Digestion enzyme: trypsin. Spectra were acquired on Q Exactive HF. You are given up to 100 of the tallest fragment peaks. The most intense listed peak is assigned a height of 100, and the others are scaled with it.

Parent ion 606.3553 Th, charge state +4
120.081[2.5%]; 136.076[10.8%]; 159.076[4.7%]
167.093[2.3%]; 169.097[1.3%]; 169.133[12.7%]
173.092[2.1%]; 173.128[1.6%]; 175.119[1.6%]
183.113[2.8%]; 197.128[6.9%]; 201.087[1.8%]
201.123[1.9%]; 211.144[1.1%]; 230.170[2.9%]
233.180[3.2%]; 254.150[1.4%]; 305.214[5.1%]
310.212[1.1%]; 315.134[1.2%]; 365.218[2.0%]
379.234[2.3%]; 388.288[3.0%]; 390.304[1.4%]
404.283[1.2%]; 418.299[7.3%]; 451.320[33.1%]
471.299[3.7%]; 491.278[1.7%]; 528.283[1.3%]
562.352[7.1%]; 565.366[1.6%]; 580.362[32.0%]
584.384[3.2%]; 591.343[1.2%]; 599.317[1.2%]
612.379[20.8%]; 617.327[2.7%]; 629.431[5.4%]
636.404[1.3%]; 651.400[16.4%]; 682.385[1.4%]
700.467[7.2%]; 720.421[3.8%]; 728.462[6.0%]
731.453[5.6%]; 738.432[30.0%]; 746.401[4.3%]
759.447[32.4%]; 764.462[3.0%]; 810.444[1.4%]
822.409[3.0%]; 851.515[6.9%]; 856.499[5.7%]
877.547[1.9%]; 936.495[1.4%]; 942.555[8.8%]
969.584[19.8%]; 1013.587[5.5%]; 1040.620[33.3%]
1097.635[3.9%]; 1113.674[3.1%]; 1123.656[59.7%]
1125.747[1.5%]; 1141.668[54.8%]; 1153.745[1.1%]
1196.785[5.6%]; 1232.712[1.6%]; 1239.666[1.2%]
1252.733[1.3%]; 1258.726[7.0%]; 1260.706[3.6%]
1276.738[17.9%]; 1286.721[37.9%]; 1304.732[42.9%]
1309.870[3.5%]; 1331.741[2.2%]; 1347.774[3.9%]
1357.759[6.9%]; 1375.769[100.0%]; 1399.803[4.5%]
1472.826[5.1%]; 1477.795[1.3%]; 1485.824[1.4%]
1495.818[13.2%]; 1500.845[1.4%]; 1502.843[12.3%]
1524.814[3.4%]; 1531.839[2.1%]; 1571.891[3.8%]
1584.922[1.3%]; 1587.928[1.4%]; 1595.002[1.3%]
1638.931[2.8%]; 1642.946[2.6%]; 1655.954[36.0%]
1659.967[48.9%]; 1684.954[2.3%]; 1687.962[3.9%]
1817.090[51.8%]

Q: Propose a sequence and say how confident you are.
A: [TMTpro]-IH[Carbamidomethyl]FPLATYAPVISAEK[TMTpro]
Est. probability: 90%

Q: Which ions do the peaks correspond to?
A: 451.320 -> y1 | 580.362 -> y2 | 651.400 -> y3 | 738.432 -> y4 | 851.515 -> y5 | 418.299 -> b1 | 612.379 -> b2 | 759.447 -> b3 | 856.499 -> b4 | 969.584 -> b5 | 1040.620 -> b6 | 1141.668 -> b7 | 1304.732 -> b8 | 1375.769 -> b9 | 1472.826 -> b10 | 1571.891 -> b11 | 562.352 -> y2-H2O | 720.421 -> y4-H2O | 1123.656 -> b7-H2O | 1286.721 -> b8-H2O | 1357.759 -> b9-H2O | 390.304 -> a1 | 584.384 -> a2 | 731.453 -> a3 | 1113.674 -> a7 | 1276.738 -> a8 | 1347.774 -> a9 | 159.076 -> internal-SA | 169.097 -> internal-AP | 169.133 -> internal-PV-CO | 173.092 -> internal-AT | 173.128 -> internal-IS-CO | 183.113 -> internal-IS-H2O | 197.128 -> internal-PV | 201.087 -> internal-AE | 201.123 -> internal-IS | 211.144 -> internal-PL | 310.212 -> internal-PVI | 617.327 -> internal-PLATYA | 120.081 -> F immonium | 136.076 -> Y immonium | 305.214 -> whole tag

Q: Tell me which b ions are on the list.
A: b1, b2, b3, b4, b5, b6, b7, b8, b9, b10 and b11.

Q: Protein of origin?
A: Tubulin alpha-1A chain (Tuba1a, P68370), residues 265 to 280 (not unique: other genes encoding it, 9).

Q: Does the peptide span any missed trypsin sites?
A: None present.